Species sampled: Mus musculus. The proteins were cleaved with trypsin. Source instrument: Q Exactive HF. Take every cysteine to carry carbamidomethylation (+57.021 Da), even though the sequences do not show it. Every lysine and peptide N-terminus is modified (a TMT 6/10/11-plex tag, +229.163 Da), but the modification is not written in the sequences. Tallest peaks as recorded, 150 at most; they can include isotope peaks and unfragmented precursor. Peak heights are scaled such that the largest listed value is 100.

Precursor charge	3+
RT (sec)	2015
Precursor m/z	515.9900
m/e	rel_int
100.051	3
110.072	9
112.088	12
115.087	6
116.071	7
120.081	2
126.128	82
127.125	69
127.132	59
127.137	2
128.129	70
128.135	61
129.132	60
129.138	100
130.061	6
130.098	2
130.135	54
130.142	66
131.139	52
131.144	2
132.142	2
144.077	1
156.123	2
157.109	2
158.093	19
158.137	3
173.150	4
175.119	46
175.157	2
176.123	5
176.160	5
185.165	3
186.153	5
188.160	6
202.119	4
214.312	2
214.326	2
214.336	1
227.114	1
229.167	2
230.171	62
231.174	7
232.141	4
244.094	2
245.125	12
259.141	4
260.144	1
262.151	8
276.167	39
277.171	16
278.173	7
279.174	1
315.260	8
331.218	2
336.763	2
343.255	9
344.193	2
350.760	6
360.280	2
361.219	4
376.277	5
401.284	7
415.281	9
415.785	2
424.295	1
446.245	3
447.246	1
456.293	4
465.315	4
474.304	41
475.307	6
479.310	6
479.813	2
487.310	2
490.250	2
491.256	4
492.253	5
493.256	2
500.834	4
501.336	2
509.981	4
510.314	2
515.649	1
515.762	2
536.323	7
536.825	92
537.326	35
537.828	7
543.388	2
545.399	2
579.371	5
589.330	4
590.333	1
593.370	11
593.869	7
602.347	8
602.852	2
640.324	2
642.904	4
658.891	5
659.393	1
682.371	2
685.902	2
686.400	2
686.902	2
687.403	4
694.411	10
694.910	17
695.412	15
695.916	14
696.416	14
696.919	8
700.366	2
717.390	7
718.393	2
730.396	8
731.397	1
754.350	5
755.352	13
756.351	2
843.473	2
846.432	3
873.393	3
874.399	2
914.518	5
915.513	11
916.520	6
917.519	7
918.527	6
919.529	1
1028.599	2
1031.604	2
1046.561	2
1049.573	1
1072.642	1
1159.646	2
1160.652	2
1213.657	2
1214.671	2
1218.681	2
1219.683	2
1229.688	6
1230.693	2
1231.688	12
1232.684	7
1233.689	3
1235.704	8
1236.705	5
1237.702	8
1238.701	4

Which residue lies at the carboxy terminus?
Arginine, symbol R.

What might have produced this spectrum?
IKEQDLVSR
How sure: 90%

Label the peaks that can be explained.
- 112.088: imm(R-NH3)
- 126.128: reporter ion
- 127.125: reporter ion
- 127.132: reporter ion
- 127.137: reporter ion
- 128.129: reporter ion
- 128.135: reporter ion
- 129.132: reporter ion
- 129.138: reporter ion
- 130.135: reporter ion
- 130.142: reporter ion
- 131.139: reporter ion
- 131.144: reporter ion
- 132.142: reporter ion M+1
- 157.109: y1-H2O
- 158.093: y1-NH3
- 175.119: y1
- 176.123: y1 M+1
- 230.171: whole tag
- 231.174: whole tag M+1
- 244.094: internal-QD
- 245.125: y2-NH3
- 262.151: y2
- 315.260: a1
- 343.255: b1
- 344.193: y3-NH3
- 350.760: b2++
- 361.219: y3
- 415.281: b3++
- 415.785: b3++ M+1
- 456.293: y4-H2O
- 474.304: y4
- 475.307: y4 M+1
- 479.310: b4++
- 479.813: b4++ M+1
- 487.310: internal-KE
- 509.981: prec-H2O+++
- 510.314: prec-H2O+++ M+1
- 536.825: b5++
- 537.326: b5++ M+1
- 537.828: b5++ M+2
- 589.330: y5
- 590.333: y5 M+1
- 593.370: b6++
- 593.869: b6++ M+1
- 602.347: y8++
- 602.852: y8++ M+1
- 642.904: b7++
- 700.366: y6-NH3
- 717.390: y6
- 718.393: y6 M+1
- 730.396: internal-KEQD
- 731.397: internal-KEQD M+1
- 846.432: y7
- 1072.642: b5

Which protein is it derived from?
Titin (Ttn, A2ASS6), residues 621 to 629.

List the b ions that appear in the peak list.
b1, b2, b3, b4, b5, b6 and b7.

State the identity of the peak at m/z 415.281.
m/z 415.281 corresponds to b3++, i.e. the first 3 residues (IKE), charge 2+.

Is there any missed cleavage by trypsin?
The enzyme failed to cut after K2, giving a count of 1.